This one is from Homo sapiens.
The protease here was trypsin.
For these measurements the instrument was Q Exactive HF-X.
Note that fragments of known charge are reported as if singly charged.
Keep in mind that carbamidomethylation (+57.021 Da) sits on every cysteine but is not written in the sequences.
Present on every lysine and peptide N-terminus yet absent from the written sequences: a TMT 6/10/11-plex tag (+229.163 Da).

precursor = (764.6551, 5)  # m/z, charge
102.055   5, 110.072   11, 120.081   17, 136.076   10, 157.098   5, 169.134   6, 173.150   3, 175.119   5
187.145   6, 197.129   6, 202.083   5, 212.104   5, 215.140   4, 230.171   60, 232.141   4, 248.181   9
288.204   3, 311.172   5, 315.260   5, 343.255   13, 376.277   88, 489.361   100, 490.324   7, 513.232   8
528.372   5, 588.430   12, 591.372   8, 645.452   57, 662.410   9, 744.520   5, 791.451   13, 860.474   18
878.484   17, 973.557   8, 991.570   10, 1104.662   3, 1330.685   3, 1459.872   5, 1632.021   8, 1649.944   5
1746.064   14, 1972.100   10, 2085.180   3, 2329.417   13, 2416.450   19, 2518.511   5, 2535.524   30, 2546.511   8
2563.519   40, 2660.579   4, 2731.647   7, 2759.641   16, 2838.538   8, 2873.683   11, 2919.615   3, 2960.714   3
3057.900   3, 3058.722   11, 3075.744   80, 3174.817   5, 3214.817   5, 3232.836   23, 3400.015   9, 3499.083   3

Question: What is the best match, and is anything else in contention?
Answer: LFTAESLIGLKNPEKSFPVNSDVGVLK
Conf.: 99%

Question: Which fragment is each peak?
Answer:
- imm. E, 102.055
- imm. F, 120.081
- int VG, 157.098
- int PV-CO, 169.134
- int PV, 197.129
- int NS, 202.083
- int NP, 212.104
- intact tag, 230.171
- int PVN, 311.172
- a_1, 315.260
- b_1, 343.255
- y_1, 376.277
- y_2, 489.361
- b_2, 490.324
- int PVNSD, 513.232
- int GLK, 528.372
- y_3, 588.430
- b_3, 591.372
- y_4, 645.452
- b_4, 662.410
- y_5, 744.520
- b_5, 791.451
- b_6-H2O, 860.474
- b_6, 878.484
- b_7-H2O, 973.557
- b_7, 991.570
- b_8, 1104.662
- b_11, 1632.021
- b_12, 1746.064
- b_15, 2329.417
- b_16, 2416.450
- a_17, 2535.524
- b_17-NH3, 2546.511
- b_17, 2563.519
- b_18, 2660.579
- a_19, 2731.647
- b_19, 2759.641
- b_20, 2873.683
- b_21, 2960.714
- b_22-NH3, 3058.722
- b_22, 3075.744
- b_23, 3174.817
- b_24-NH3, 3214.817

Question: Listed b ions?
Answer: b1, b2, b3, b4, b5, b6, b7, b8, b11, b12, b15, b16, b17, b18, b19, b20, b21, b22 and b23.